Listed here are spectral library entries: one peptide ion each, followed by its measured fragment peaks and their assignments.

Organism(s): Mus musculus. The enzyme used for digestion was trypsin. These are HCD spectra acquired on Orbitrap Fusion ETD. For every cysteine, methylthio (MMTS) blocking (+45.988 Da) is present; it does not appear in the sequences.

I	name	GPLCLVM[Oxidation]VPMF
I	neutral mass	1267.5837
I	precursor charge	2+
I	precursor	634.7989
m/z                RelativeIntensity  annotation
========================================================
120.081            1000               immonium F
127.086            141                a2
129.102            164
130.086            64
136.076            167
147.112            129
153.102            265
155.081            276                b2
166.086            415                y1
166.100            81
173.566            138
173.585            415
175.120            98
181.097            59
183.113            80
183.149            79
199.181            65
201.106            435
201.125            73
211.145            82
215.139            164
219.117            78
221.127            125
229.101            456
233.165            62
245.096            245
245.122            60
247.111            123
249.124            108
259.092            77
268.167            82                 b3
277.119            123
288.203            68
297.127            194                y2
313.123            126
338.146            60
346.177            164
360.141            107                PLC internal
360.197            75                 LVM[Oxidation] internal
362.157            127                CLV internal
362.205            70
369.109            62
389.174            82
394.181            458                y3
410.176            586
417.164            80                 b4
471.213            110
502.256            103                a5
516.232            100
530.246            119                b5
584.299            121
601.322            122                a6
629.317            279                b6
667.321            83
683.363            61
694.312            65
712.355            129                b7-CH4SO
735.425            73
748.359            70                 a7
762.381            71
776.357            365                b7
811.424            319                b8-CH4SO
819.438            69
875.423            419                b8
P(correct): 0.99

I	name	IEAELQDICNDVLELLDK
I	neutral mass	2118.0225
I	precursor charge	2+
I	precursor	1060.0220
m/z                RelativeIntensity  annotation
========================================================
120.081            144
129.102            106                y1-H2O
136.075            74
147.113            143                y1
173.092            81                 EA-CO internal
173.581            363
175.118            91
197.129            92
201.087            319                EA internal
215.139            406                a2
225.125            74                 b2-H2O
242.150            223                LQ internal
243.134            974                b2
244.093            104                QD internal
262.140            275                y2
312.120            116                EAE-H2O internal
314.172            662                b3
330.130            261                EAE internal
340.151            89
342.200            91
353.183            91                 ELQ-H2O internal
356.218            124                LEL internal
357.178            201                LQD internal
371.193            108                ELQ internal
375.225            244                y3
397.209            109
415.219            208                a4
425.205            172                b4-H2O
443.215            645                b4
468.211            98
486.217            76
488.310            421                y4
511.276            117
528.304            123                a5
556.300            157                b5
557.259            100
571.276            132
591.228            108
599.342            88                 y5-H2O
617.352            359                y5
647.342            97
684.358            115                b6
686.310            78
706.259            100
718.220            74
720.269            89
730.436            386                y6
799.387            167                b7
816.321            92
817.295            116
829.507            228                y7
833.359            102
834.334            76
912.476            76                 b8
944.528            120                y8
947.414            88
948.394            155
1190.539           98                 y10-NH3
1207.575           1000               y10
1320.661           466                y11
1435.686           723                y12
1546.727           334                y13-NH3
1563.747           369                y13
1676.831           250                y14
P(correct): 0.99